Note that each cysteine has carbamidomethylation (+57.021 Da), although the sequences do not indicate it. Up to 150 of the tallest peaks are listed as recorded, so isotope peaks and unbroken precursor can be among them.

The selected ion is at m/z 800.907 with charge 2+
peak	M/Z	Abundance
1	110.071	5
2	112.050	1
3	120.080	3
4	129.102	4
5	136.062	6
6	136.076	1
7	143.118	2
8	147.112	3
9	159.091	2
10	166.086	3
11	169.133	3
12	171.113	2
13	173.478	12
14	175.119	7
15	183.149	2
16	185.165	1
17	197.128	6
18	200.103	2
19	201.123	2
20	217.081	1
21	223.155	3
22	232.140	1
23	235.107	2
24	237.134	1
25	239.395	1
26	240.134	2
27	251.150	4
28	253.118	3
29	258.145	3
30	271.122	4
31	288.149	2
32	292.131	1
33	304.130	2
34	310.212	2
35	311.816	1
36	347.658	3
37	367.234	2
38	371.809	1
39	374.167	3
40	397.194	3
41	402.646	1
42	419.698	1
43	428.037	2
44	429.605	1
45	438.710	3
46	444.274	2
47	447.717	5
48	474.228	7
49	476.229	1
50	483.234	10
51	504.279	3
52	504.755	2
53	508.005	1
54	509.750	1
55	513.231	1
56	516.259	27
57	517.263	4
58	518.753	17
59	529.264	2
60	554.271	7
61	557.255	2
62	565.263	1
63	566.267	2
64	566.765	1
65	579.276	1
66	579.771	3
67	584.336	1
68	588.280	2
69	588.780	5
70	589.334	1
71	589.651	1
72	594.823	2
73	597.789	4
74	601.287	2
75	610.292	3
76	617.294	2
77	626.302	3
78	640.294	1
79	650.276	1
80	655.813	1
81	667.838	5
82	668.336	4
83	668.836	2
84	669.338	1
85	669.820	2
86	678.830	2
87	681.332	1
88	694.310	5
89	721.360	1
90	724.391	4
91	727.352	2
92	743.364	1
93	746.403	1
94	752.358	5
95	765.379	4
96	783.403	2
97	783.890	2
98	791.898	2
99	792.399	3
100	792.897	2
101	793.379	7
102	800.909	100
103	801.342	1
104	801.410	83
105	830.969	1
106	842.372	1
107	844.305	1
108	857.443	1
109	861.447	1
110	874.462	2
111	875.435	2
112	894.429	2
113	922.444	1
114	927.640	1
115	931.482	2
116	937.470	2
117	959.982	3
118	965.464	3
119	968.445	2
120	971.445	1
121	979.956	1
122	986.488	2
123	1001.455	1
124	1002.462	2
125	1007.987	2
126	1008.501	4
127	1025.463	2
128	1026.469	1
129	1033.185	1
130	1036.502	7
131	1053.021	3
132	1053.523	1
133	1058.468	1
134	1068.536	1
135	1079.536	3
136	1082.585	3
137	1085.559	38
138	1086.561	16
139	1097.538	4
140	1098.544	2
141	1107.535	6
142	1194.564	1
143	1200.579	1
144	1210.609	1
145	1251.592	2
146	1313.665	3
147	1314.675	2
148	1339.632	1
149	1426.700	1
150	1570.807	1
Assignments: y1 +R 175.12, y4 +LSE 504.28, y6 +LE 746.40, y7 +Q 874.46, y9 +PN 1085.56, y10 +D 1200.58, y11 +I 1313.67, b2 +MR 288.15, b4 +ID 516.26, b6 +PN 727.35, b9 +QLE 1097.54, b12 +LSE 1426.70, y3-17 374.17, y7-17 857.44, y9-17 1068.54, b2-17 271.12, b7-17(2+) 419.70, b9-18 1079.54, precursor-18(2+) 791.90, precursor-17(2+) 792.40, precursor(2+) 800.91, b4 13C 517.26, precursor-17(2+) 13C 792.90, precursor(2+) 13C 801.41, y9 13C 1086.56, b9 13C 1098.54, y11 13C 1314.68
Candidates:
1) MRIDPNQLELSER [0.90]
Formula: C66H113N21O23S | Theoretical neutral mass: 1599.8039 Da | Bonds covered: 7 of 12 | From protein: Small ribosomal subunit protein uS5 (rpsE, T0D831) | Location: 1-13 | Organism: Alicyclobacillus acidoterrestris | Order not shown by the fragments: M1-R2, P5-N6, L8-E9, L10-E12

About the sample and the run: Sample: Alicyclobacillus acidoterrestris. Peptides were generated by digestion with trypsin. Spectra were acquired by HCD fragmentation; the instrument was Q Exactive HF.